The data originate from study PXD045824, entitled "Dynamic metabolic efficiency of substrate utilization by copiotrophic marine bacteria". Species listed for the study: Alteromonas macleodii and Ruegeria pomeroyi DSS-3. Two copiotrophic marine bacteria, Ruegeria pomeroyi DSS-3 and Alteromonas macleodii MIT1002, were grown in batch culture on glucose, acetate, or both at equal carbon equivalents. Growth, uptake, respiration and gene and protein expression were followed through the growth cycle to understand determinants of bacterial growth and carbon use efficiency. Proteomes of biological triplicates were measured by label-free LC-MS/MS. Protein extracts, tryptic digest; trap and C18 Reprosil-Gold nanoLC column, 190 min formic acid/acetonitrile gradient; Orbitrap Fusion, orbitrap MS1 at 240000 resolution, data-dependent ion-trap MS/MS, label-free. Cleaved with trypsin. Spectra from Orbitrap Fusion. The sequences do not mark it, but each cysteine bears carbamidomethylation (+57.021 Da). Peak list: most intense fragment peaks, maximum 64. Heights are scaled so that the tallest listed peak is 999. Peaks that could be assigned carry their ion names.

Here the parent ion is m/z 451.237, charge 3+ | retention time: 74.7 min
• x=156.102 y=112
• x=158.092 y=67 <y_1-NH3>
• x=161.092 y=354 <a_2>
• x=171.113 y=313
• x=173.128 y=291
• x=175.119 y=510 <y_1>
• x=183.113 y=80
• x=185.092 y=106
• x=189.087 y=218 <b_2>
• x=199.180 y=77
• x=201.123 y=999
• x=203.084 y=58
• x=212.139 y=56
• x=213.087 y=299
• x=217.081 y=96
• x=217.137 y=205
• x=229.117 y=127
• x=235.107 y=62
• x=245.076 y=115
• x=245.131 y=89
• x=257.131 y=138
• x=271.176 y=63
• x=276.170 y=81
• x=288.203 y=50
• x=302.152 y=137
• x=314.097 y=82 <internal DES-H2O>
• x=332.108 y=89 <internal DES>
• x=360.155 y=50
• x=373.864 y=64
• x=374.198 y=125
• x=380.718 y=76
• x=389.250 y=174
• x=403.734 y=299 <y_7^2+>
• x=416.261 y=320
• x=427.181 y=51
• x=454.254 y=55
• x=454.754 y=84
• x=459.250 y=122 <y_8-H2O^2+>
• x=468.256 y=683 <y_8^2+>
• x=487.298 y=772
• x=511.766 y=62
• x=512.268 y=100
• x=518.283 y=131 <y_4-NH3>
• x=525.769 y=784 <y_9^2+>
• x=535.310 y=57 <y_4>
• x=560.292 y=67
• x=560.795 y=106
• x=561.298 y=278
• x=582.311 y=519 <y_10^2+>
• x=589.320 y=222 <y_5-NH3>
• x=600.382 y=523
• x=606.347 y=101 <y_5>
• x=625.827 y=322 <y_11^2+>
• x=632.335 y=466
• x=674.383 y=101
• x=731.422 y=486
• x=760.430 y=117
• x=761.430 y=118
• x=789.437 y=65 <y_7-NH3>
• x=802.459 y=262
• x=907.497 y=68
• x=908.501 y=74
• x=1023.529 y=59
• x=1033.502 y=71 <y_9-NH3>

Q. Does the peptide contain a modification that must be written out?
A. The answer is no.

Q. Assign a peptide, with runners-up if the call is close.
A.
  TSIDESIAGFRR 0.99
Looks chimeric with: VAMLAGALR, charge 2, m/z 451.27; its peaks: b_2 171.113, y_2 288.203, b_3 302.152, y_4 416.261, y_5 487.298, y_6 600.382, y_7 731.422, y_8 802.459